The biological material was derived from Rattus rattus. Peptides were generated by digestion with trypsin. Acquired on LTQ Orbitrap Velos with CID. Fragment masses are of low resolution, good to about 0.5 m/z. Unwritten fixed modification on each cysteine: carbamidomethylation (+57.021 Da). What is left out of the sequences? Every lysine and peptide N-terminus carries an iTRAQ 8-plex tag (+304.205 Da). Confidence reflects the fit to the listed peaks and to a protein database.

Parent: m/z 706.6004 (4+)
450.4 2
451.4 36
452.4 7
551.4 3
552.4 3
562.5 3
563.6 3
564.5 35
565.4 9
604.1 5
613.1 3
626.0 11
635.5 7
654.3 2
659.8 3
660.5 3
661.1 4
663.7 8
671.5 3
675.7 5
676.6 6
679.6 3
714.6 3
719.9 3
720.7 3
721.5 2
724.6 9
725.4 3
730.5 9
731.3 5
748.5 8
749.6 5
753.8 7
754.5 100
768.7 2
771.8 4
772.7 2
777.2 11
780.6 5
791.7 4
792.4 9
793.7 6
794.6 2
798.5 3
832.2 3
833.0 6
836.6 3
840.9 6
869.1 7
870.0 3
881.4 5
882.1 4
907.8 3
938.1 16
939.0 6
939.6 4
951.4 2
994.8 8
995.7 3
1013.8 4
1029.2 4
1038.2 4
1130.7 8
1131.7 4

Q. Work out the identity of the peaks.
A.
mz,ion
451.4,y(1)+
564.5,y(2)+
635.5,y(3)+
836.6,y(5)+
938.1,b(14)++
626.0,b(14)+++
663.7,b(15)+++
730.5,b(17)+++
1130.7,b(18)++
754.5,b(18)+++
452.4,y(1)+ M+1
565.4,y(2)+ M+1

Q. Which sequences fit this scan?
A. GHDDLGDHYLDCGDLSNALK [99%]